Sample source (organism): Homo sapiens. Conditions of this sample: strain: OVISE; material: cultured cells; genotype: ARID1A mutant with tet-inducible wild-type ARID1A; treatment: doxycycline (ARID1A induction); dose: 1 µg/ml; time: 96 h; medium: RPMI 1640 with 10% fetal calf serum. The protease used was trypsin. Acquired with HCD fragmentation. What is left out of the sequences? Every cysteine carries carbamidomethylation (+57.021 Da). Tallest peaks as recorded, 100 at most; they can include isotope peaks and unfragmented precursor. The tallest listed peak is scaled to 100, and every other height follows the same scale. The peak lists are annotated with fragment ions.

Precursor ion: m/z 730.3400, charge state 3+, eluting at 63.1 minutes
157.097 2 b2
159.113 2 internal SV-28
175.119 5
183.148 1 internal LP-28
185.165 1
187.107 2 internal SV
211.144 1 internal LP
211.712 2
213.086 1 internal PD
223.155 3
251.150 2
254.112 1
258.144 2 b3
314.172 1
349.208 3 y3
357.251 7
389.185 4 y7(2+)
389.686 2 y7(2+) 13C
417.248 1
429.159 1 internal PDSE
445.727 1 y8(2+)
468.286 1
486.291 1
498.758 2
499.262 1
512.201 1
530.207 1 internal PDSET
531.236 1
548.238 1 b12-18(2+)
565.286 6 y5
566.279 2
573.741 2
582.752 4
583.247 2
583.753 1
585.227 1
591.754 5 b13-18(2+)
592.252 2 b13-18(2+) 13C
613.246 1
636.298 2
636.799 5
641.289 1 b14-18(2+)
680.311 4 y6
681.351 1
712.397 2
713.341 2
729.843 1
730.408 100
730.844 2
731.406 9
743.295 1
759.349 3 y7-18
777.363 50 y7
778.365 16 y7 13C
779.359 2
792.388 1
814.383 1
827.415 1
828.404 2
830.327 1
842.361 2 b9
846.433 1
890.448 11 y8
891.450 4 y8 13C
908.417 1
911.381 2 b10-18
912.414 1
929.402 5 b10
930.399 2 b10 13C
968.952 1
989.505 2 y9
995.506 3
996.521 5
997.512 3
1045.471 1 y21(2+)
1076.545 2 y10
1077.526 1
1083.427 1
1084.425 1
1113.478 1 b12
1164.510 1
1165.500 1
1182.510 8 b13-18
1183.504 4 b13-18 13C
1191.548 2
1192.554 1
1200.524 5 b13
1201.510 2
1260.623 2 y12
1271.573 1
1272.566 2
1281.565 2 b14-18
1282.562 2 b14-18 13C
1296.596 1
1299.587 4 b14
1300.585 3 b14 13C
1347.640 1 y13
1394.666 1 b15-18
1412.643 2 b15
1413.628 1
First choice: VGTSSSGHESPSSVLPDSETTK (confidence 0.99)
Mods: none | Calculated monoisotopic mass: 2188.0131 Da | Matched intensity: 47% | Source protein: Mucin-16 (MUC16, Q8WXI7) | Residues: 7482-7503 | Species: Homo sapiens | Order not fixed by the main ion series: S4-E9, P11-S12, S18-E19, T20-K22